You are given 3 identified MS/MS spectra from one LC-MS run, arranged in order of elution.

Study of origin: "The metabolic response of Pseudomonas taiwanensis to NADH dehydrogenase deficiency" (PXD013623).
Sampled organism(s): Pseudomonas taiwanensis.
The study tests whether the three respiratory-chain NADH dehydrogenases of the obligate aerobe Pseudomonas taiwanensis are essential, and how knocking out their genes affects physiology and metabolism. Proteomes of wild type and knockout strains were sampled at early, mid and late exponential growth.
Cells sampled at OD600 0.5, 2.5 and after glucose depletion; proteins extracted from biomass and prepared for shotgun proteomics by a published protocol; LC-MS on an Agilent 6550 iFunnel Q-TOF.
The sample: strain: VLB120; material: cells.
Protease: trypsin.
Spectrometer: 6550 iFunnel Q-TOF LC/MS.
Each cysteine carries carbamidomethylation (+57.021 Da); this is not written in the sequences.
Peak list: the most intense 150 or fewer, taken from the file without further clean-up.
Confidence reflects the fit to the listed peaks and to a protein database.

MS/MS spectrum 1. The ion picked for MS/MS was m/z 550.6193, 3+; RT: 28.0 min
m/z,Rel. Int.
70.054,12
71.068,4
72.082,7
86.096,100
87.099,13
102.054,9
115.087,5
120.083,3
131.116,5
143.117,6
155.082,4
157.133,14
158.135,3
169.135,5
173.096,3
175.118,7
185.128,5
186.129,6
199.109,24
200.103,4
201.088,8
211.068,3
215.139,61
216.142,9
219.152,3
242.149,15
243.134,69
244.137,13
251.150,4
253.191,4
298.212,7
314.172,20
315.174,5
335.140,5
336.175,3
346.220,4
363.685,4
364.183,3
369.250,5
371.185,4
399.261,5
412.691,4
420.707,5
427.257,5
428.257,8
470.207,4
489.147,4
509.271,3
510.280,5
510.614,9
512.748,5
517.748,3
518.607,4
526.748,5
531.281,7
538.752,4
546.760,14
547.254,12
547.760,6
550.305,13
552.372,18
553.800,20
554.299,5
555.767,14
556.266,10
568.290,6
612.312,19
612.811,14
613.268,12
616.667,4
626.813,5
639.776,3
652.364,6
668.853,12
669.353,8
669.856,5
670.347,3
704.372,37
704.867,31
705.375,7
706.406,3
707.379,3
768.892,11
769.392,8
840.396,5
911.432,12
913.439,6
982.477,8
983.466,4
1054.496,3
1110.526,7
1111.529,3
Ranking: {"LEAILQAADGHNLER": "99%"}
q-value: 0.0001 | Observed mass: 1648.836 Da | Order taken from the database: D9-H11, N12-E14
Fragment annotation:
  175.118 y1
  531.281 y4
  840.396 y7
  420.707 y7++
  911.432 y8
  982.477 y9
  1110.526 y10
  555.767 y10++
  612.312 y11++
  668.853 y12++
  704.372 y13++
  768.892 y14++
  243.134 b2
  314.172 b3
  427.257 b4
  546.760 y10-H2O++
  547.254 y10-NH3++
  215.139 a2
  399.261 a4
  157.133 internal AI-CO
  185.128 internal AI
  200.103 internal QA
  201.088 internal EA
  242.149 internal LQ
  298.212 internal AIL
  86.096 immonium L/I
  102.054 immonium E
  87.099 immonium L/I 13C
  158.135 internal AI-CO 13C
  216.142 a2 13C
  244.137 b2 13C
  315.174 b3 13C
  547.760 y10-NH3++ 13C
  556.266 y10++ 13C
  612.811 y11++ 13C
  669.353 y12++ 13C
  669.856 y12++ 13C2
  769.392 y14++ 13C
  1111.529 y10 13C

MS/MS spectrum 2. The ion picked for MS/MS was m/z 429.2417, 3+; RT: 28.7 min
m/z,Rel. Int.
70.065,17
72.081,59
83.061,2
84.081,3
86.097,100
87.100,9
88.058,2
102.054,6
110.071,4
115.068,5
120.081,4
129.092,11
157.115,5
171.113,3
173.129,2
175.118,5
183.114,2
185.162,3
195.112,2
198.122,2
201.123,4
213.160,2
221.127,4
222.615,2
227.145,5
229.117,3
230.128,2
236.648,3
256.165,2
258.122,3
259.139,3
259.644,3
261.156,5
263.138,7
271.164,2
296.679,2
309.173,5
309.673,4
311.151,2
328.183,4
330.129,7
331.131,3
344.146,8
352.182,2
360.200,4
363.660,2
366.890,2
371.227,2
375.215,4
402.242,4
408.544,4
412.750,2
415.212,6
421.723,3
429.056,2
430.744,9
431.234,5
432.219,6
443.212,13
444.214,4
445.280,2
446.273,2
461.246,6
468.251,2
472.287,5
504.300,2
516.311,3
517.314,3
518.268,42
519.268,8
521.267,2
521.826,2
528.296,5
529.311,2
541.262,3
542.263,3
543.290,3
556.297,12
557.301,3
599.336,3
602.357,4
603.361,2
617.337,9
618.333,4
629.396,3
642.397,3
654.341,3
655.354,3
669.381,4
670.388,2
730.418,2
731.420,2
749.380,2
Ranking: {"IDDVILVGGQTR": "99%"}
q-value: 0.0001 | Observed mass: 1284.703 Da | Order taken from the database: I1-D2, G9-T11
Fragment annotation:
  175.118 y1
  461.246 y4
  518.268 y5
  617.337 y6
  309.173 y6++
  730.418 y7
  229.117 b2
  344.146 b3
  443.212 b4
  556.297 b5
  669.381 b6
  259.139 y2-NH3
  222.615 y4-NH3++
  201.123 a2
  213.160 internal VI
  330.129 internal DDV
  72.081 immonium V
  86.097 immonium L/I
  87.100 immonium L/I 13C
  309.673 y6++ 13C
  331.131 internal DDV 13C
  444.214 b4 13C
  519.268 y5 13C
  557.301 b5 13C
  670.388 b6 13C
  731.420 y7 13C

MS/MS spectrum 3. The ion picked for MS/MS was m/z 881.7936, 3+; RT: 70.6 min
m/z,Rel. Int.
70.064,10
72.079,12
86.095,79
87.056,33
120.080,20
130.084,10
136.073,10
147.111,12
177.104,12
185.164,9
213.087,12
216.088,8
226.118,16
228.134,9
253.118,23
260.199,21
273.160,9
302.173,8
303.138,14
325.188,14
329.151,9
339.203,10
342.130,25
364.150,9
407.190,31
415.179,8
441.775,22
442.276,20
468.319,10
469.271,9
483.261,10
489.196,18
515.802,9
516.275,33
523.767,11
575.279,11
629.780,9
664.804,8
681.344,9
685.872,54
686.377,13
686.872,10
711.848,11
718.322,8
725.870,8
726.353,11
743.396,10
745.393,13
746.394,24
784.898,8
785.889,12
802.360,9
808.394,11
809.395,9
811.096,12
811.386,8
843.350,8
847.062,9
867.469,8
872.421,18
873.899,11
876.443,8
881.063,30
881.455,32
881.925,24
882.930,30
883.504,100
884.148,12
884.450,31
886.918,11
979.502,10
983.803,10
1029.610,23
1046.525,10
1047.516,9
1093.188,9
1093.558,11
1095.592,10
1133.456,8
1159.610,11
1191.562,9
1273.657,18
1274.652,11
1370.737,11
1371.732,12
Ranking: {"DKYPAGITAEINPDEFPNIQAVLK": "90%"}
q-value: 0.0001 | Observed mass: 2642.359 Da | Order taken from the database: D1-Y3, P4-A5, G6-I7, T8-E10, P13-E15, P17-V22
Fragment annotation:
  147.111 y1
  260.199 y2
  441.775 y8++
  1029.610 y9
  1370.737 y12
  685.872 y12++
  407.190 b3
  575.279 b5
  745.393 b7
  1046.525 b10
  523.767 b10++
  1159.610 b11
  1273.657 b12
  130.084 y1-NH3
  226.118 b2-H2O
  872.421 b16-H2O++
  325.188 internal INP
  339.203 internal PAGI
  342.130 internal PDE
  489.196 internal PDEF
  70.064 immonium P
  72.079 immonium V
  86.095 immonium L/I
  87.056 immonium N
  120.080 immonium F
  136.073 immonium Y
  442.276 y8++ 13C
  686.377 y12++ 13C
  1274.652 b12 13C
  1371.732 y12 13C